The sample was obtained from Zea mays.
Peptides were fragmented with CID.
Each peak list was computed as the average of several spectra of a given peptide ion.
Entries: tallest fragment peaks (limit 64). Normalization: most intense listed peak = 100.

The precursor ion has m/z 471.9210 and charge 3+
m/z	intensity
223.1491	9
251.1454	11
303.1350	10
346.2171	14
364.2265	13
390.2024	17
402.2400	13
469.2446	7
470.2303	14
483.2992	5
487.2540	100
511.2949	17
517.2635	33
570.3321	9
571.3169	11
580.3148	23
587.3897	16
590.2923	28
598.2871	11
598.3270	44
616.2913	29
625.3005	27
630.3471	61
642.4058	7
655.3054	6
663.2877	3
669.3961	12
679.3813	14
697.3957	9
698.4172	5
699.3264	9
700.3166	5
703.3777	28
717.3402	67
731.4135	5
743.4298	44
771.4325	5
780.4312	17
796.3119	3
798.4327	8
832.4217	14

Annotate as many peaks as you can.
a2 = 223.1491; b2 = 251.1454; b3-H2O = 346.2171; b3 = 364.2265; y3 = 390.2024; y4-H2O = 469.2446; y4-NH3 = 470.2303; a4 = 483.2992; y4 = 487.2540; b4 = 511.2949; a5 = 570.3321; b5-H2O = 580.3148; y5-H2O = 598.2871; b5 = 598.3270; y5 = 616.2913; a6 = 669.3961; b6-H2O = 679.3813; b6 = 697.3957; y6-H2O = 699.3264; y6-NH3 = 700.3166; y6 = 717.3402; b7-H2O = 780.4312; b7 = 798.4327

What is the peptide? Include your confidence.
HLLFSVTEPSQR (confidence 0.99)

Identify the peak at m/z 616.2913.
That's y5 at m/z 616.2913, in other words the last 5 residues (EPSQR), charge 1+.